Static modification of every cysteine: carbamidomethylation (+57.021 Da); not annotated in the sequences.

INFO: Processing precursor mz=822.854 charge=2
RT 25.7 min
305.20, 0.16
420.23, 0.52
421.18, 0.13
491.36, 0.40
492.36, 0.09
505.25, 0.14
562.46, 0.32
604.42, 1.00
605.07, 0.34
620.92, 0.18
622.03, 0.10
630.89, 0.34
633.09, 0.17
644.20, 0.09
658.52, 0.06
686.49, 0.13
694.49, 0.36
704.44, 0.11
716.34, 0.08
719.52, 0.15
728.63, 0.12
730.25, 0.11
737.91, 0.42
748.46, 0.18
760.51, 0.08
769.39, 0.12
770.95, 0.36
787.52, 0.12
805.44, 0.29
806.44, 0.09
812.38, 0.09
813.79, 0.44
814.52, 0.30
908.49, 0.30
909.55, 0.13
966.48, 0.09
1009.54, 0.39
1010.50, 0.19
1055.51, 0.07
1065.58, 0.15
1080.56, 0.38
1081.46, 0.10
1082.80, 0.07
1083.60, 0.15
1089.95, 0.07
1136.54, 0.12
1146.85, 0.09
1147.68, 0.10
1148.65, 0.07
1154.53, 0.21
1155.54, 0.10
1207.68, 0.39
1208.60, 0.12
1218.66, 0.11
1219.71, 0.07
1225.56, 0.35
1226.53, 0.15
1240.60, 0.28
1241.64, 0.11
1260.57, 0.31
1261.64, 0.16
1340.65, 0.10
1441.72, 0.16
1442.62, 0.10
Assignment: GISFCATCDAAAN[Deamidated]TGK
Estimated confidence: 0.98
Mods: deamidation on N13
Theoretical neutral mass: 1643.6920 Da
Explained intensity: 59%
Bond coverage: 12 of 15
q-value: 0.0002
Precursor neutral mass: 1643.693 Da
Matched peaks:
- 305.20: y3
- 420.23: y4
- 421.18: y4 M+1
- 491.36: y5
- 492.36: y5 M+1
- 505.25: y10²⁺
- 562.46: y6
- 620.92: y12²⁺
- 694.49: y13²⁺
- 719.52: b7-H2O
- 737.91: y14²⁺
- 748.46: y8
- 813.79: prec-H2O²⁺
- 908.49: y9
- 909.55: y9 M+1
- 1009.54: y10
- 1010.50: y10 M+1
- 1055.51: a10
- 1065.58: b10-H2O
- 1080.56: y11
- 1081.46: y11 M+1
- 1083.60: b10
- 1136.54: b11-H2O
- 1154.53: b11
- 1155.54: b11 M+1
- 1207.68: b12-H2O
- 1208.60: b12-H2O M+1
- 1225.56: b12
- 1226.53: b12 M+1
- 1240.60: y12
- 1241.64: y12 M+1
- 1340.65: b13
- 1441.72: b14
- 1442.62: b14 M+1

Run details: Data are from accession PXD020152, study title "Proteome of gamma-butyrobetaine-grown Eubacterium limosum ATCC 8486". The sample was sourced from Eubacterium limosum. The sample: strain: ATCC 8486; genome: CP019962.1; material: cells; treatment: gamma-butyrobetaine as growth substrate; dose: 50 mM; medium: defined anaerobic low salt medium. For digestion, trypsin was used. Instrument = Orbitrap Fusion. Fragment m/z values are accurate only to about 0.5.